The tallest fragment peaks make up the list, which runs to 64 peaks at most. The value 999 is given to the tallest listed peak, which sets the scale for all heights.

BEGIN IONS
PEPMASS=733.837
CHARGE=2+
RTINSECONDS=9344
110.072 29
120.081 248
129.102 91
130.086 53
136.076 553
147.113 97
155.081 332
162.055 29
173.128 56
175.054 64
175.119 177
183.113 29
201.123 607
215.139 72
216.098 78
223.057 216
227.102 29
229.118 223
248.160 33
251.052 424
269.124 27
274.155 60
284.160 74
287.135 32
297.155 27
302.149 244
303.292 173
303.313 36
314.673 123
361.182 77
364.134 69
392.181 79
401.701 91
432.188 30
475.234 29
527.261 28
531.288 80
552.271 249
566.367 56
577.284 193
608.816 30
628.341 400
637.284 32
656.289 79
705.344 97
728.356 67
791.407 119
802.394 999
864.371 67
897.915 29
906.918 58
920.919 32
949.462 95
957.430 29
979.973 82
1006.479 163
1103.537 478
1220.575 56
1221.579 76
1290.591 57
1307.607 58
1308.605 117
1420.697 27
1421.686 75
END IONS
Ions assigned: y(1) +K at 147.11, y(5) at 577.28, y(7) +GA at 705.34, y(8) +P at 802.39, y(8)^2 at 401.70, y(9) +F at 949.46, y(9)^2 at 475.23, y(10) +G at 1006.48, y(11) +P at 1103.54, y(11)^2 at 552.27, y(12)^2 +L at 608.82, b(2) +TC(+45.99) at 251.05, b(3) +L at 364.13, y(1)-H2O at 129.10, y(1)-NH3 at 130.09, a(2) at 223.06, internal-PG at 155.08, internal-PGF at 302.15, internal-PGFPGA at 527.26, imm F at 120.08
Leading candidate: TC(+45.99)LPGFPGAPC(+45.99)AIK (99%)
Formula: C64H103N15O16S4 | Explained intensity: 49% | Bond coverage: 8 of 13 | Organism: Mus musculus

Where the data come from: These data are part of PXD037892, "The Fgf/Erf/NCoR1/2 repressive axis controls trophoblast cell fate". The sample material stems from Mus musculus. Anti-FLAG M2 co-immunoprecipitation from nuclear extracts of Tbl1x-3xFlag trophoblast stem cells; on-bead trypsin/LysC digestion; nano RSLC coupled to Orbitrap Fusion Lumos or Q Exactive HF. The sample: strain: TSGFP trophoblast stem cell line; material: trophoblast stem cells; genotype: Tbl1x-3xFlag overexpression; treatment: PD0325901; dose: 3 µM; extract: anti-FLAG co-immunoprecipitation of nuclear extract, on-bead digest; method: Q Exactive HF. Digestion enzyme: trypsin. Fragmentation | HCD.